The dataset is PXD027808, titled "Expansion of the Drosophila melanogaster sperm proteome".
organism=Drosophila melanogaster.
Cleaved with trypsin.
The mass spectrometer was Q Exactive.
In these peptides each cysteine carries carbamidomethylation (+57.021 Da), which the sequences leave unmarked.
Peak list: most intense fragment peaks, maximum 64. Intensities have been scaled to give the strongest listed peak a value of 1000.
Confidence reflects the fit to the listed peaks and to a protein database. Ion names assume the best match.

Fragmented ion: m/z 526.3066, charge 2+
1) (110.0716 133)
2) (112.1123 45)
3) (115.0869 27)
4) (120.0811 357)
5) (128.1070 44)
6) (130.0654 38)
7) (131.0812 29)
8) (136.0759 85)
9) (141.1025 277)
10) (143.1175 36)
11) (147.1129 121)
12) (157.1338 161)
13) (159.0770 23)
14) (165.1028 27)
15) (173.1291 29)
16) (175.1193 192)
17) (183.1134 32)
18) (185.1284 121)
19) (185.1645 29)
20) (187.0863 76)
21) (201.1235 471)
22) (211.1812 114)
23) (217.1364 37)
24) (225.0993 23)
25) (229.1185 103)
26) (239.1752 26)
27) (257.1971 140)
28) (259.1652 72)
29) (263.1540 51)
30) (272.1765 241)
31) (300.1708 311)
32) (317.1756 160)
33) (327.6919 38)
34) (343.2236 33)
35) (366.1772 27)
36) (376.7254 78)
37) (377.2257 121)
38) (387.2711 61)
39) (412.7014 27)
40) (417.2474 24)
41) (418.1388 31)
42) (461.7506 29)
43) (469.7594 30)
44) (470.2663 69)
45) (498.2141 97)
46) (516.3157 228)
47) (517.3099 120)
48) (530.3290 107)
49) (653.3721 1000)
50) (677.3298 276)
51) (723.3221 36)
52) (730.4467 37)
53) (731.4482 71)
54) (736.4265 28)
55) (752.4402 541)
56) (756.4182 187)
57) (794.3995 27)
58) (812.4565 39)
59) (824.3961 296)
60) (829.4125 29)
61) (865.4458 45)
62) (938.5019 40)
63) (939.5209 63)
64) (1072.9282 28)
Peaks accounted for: imm H = 110.0716; y1 = 175.1193; a2 = 272.1765; b2 = 300.1708; int VHE = 366.1772; y6++ = 376.7254; y3 = 387.2711; y7++ = 469.7594; y4 = 516.3157; precursor-H2O++ = 517.3099; y5 = 653.3721; y6 = 752.4402
Candidate sequences:
1) LWVHEVLR	99%
Formula: C50H78N14O11
Explained intensity: 40%
Backbone bonds with an ion: 6 of 7
Taxon: Drosophila melanogaster
Stretches of unproven order: V6-L7